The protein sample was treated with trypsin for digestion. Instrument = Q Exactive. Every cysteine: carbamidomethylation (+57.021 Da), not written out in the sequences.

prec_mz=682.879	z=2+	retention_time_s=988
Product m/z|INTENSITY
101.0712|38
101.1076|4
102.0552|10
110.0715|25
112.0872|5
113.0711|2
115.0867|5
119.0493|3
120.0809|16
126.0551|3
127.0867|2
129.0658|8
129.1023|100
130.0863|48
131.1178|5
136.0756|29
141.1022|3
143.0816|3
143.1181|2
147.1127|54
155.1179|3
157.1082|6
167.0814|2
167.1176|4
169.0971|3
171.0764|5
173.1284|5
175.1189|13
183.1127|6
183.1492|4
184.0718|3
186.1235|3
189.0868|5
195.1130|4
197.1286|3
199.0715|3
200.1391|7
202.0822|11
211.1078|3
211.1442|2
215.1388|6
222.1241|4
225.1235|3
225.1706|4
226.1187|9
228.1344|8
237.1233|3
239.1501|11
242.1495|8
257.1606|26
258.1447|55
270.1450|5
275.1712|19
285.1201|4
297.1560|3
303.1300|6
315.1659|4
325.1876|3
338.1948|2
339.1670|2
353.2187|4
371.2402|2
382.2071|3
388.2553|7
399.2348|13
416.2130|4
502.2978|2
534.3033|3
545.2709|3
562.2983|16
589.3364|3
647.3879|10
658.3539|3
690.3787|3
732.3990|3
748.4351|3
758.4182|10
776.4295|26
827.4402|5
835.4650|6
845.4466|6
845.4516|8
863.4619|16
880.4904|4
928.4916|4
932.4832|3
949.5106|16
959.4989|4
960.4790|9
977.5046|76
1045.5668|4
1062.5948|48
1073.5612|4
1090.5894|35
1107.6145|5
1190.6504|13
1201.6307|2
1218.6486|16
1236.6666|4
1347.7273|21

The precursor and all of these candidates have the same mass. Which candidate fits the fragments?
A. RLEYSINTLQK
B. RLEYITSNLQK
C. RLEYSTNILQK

The peptide is RLEYITSNLQK (B). For the b and y ions, the match counts are 8 for A, 14 for B and 8 for C.

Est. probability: 99%
What each peak is: 129.1023 (y1-H2O), 977.5046 (b8), 258.1447 (y2-NH3), 147.1127 (y1), 1062.5948 (a9), 130.0863 (y1-NH3), 101.0712 (immonium Q), 1090.5894 (b9), 136.0756 (immonium Y), 776.4295 (b6), 257.1606 (y2-H2O), 275.1712 (y2), 1218.6486 (b10), 949.5106 (a8), 863.4619 (b7), 562.2983 (b4), 399.2348 (b3), 1190.6504 (y10-H2O), 202.0822 (internal SN), 758.4182 (b6-H2O), 102.0552 (immonium E), 960.4790 (b8-NH3), 845.4516 (b7-H2O), 228.1344 (internal NL), 242.1495 (internal LQ), 200.1391 (internal NL-CO), 388.2553 (y3), 215.1388 (internal IT), 303.1300 (internal TSN), 835.4650 (a7), 112.0872 (immonium R-NH3), 189.0868 (internal TS), 171.0764 (internal TS-H2O), 101.1076 (immonium K), 315.1659 (internal SNL), 285.1201 (internal TSN-H2O), 959.4989 (b8-H2O), 416.2130 (internal ITSN), 1073.5612 (b9-NH3), 690.3787 (y6), 534.3033 (a4), 545.2709 (b4-NH3), 382.2071 (b3-NH3), 589.3364 (y5), 184.0718 (internal SN-H2O), 197.1286 (internal IT-H2O), 748.4351 (a6), 297.1560 (internal SNL-H2O), 658.3539 (b5-NH3), 502.2978 (y4), 338.1948 (b5++), 371.2402 (a3), 1201.6307 (b10-NH3)